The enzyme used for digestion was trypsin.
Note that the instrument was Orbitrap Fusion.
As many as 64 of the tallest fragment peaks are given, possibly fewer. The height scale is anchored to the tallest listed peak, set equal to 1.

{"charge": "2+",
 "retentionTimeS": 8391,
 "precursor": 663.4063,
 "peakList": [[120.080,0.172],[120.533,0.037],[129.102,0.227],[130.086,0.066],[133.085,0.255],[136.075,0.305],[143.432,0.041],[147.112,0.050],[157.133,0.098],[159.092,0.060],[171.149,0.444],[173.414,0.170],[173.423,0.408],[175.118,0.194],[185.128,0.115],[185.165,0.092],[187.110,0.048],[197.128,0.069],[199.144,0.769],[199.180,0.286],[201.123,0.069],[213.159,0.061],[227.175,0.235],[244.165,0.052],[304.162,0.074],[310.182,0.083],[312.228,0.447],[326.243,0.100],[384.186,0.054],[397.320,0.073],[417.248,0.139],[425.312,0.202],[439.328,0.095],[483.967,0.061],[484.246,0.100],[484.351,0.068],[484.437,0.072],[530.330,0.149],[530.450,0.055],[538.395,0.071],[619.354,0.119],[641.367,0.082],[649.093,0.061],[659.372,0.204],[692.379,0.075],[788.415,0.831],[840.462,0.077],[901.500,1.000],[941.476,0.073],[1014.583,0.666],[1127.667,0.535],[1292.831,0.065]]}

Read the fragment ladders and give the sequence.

From precursor m/z 663.4063 and charge 2+, the neutral mass comes to 1324.798 Da.

We read the y series from the C-terminus, starting from water plus a proton (19.018):
y1 175.118: +156.100 = R
y2 304.162: +129.044 = E
y3 417.248: +113.086 = L/I
y4 530.330: +113.082 = L/I
y5 659.372: +129.042 = E
y6 788.415: +129.043 = E
y7 901.500: +113.085 = L/I
y8 1014.583: +113.083 = L/I
y9 1127.667: +113.084 = L/I
Remainder from the last y ion to MH+: 198.14 = maybe V + V

b ions: N-terminus first, starting mass one proton (1.007):
b2 199.144: +198.137 = maybe V + V
b3 312.228: +113.084 = L/I
b4 425.312: +113.084 = L/I
b5 538.395: +113.083 = L/I

From these steps alone: [198.137]LLLEELLER. I and L are not distinguished.

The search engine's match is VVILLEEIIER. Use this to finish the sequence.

198.137 = VV (calculated 198.137)
The peptide's calculated mass is 1324.797 Da.

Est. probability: 0.99
Peak assignments: 901.500 y7; 788.415 y6; 199.144 b2; 1014.583 y8; 1127.667 y9; 312.228 b3; 171.149 a2; 199.180 internal-IL-CO; 227.175 internal-IL; 659.372 y5; 425.312 b4; 175.118 y1; 530.330 y4; 417.248 y3; 326.243 internal-VIL; 439.328 internal-VILL; 185.165 internal-VI-CO; 641.367 y5-H2O; 304.162 y2; 397.320 a4; 538.395 b5; 213.159 internal-VI